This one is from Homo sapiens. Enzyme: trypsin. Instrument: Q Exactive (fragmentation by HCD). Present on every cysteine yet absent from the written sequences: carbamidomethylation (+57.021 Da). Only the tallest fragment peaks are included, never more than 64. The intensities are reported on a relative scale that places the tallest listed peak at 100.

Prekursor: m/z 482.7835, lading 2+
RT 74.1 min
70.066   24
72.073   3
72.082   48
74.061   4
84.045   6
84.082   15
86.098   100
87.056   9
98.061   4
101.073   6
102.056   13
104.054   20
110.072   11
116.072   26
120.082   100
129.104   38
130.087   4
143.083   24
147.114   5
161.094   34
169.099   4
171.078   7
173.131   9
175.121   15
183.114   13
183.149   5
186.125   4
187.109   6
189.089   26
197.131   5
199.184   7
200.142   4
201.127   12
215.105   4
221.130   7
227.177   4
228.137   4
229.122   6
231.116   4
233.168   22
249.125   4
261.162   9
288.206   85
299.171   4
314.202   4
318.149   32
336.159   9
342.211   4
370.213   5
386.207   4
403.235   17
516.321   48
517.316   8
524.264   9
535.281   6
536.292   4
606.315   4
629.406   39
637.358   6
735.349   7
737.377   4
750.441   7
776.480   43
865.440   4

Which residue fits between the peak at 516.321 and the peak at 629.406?
Observed 113.085, residue mass 113.084, matched to leucine or isoleucine (L/I).

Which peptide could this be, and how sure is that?
STFLIDLR [99%]

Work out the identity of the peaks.
74.061  T immonium
86.098  L/I immonium
120.082  F immonium
161.094  a2+
171.078  b2-H2O+
175.121  y1+
189.089  b2+
199.184  internal LI-CO
201.127  internal ID-CO
221.130  internal TF-CO
227.177  internal LI
229.122  internal ID
231.116  internal TF-H2O
233.168  internal FL-CO
249.125  internal TF
261.162  internal FL
288.206  y2+
318.149  b3-H2O+
336.159  b3+
386.207  y3-NH3+
403.235  y3+
516.321  y4+
629.406  y5+
776.480  y6+

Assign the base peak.
The ion L/I immonium gives the peak at m/z 86.098; it corresponds to the immonium ion of leucine or isoleucine.